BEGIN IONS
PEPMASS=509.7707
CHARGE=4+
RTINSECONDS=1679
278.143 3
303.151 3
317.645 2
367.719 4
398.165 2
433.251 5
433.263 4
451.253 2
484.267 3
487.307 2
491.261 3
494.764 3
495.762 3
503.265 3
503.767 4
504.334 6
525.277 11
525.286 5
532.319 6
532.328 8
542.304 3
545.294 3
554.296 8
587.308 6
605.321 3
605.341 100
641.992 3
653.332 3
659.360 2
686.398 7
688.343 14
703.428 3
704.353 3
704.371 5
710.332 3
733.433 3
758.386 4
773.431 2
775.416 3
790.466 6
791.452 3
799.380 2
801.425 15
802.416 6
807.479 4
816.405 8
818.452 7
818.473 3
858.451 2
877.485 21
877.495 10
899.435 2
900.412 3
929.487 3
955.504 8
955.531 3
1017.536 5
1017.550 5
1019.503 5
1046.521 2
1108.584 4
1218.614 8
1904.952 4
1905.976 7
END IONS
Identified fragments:
605.341 y5
877.485 y8
801.425 b7
1218.614 y11-NH3
532.328 b4
554.296 y10 2+
686.398 b6
1905.976 y17-NH3
790.466 y7
587.308 y16 3+
802.416 y15 2+
433.251 b3
503.767 y9 2+
1904.952 y17-H2O
704.353 y13 2+
733.433 y6
491.261 y4-NH3
929.487 b8
494.764 y9-H2O 2+
545.294 y10-H2O 2+
773.431 y7-NH3
398.165 PGDQ internal
Best match: IYRVPGDQTESGKPYIGR
Confidence: near certain, 99%
Modifications: none
Theoretical neutral mass: 2035.0487 Da
Error: +2.5 ppm
Share of listed intensity explained: 56%
Bond coverage: 12 of 17
Order not shown by the fragments: I1-Y2, P14-R18

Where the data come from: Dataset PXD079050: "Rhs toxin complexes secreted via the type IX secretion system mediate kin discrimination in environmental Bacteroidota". Taxon: Chryseobacterium nematophagum. Conditions of this sample: material: culture supernatant (secreted proteins); time: overnight culture; extract: TCA precipitation. The digestion used trypsin. Analysis was carried out on timsTOF HT.